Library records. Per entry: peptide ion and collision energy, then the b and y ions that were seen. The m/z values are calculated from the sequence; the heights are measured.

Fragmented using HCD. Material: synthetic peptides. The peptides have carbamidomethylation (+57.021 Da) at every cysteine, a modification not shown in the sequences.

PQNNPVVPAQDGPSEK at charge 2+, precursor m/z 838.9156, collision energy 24
147.11:1.7% (y1)
226.12:17.1% (b2)
276.16:0.7% (y2)
340.16:9.8% (b3)
454.20:30.2% (b4)
460.24:1.7% (y4)
517.26:15.3% (y5)
551.26:2.9% (b5)
612.32:3.4% (y12^2+)
632.29:4.0% (y6)
650.33:9.1% (b6)
669.34:1.1% (y13^2+)
749.39:39.4% (b7)
760.35:1.9% (y7)
790.39:2.2% (y15^2+)
831.38:2.7% (y8)
928.44:100.0% (y9)
1027.51:14.5% (y10)
1126.57:4.2% (y11)
1160.57:4.9% (b11)
1223.63:31.3% (y12)
1337.67:5.9% (y13)
1451.71:10.0% (y14)

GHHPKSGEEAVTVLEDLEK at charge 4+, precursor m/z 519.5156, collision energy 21
147.11:8.5% (y1)
195.09:7.7% (b2)
276.16:3.1% (y2)
332.15:4.9% (b3)
344.16:3.5% (b10^3+)
373.70:29.2% (y6^2+)
377.18:7.1% (b11^3+)
389.24:4.7% (y3)
410.87:18.9% (b12^3+)
423.23:12.7% (y7^2+)
443.89:3.2% (b13^3+)
473.76:15.4% (y8^2+)
480.22:5.8% (b9^2+)
481.58:4.2% (b14^3+)
504.27:19.2% (y4)
515.74:95.1% (b10^2+)
565.27:79.5% (b11^2+)
615.80:88.4% (b12^2+)
633.31:74.0% (y5)
644.33:3.5% (b6)
665.33:61.9% (b13^2+)
687.85:2.6% (y12^2+)
721.87:10.9% (b14^2+)
746.39:100.0% (y6)
843.91:5.0% (b16^2+)
845.46:25.8% (y7)
900.45:2.5% (b17^2+)
946.51:26.3% (y8)

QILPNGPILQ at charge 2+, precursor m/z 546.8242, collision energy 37
147.08:100.0% (y1)
242.15:13.4% (b2)
260.16:34.4% (y2)
355.23:9.7% (b3)
527.32:5.1% (y5)
623.35:8.9% (b6)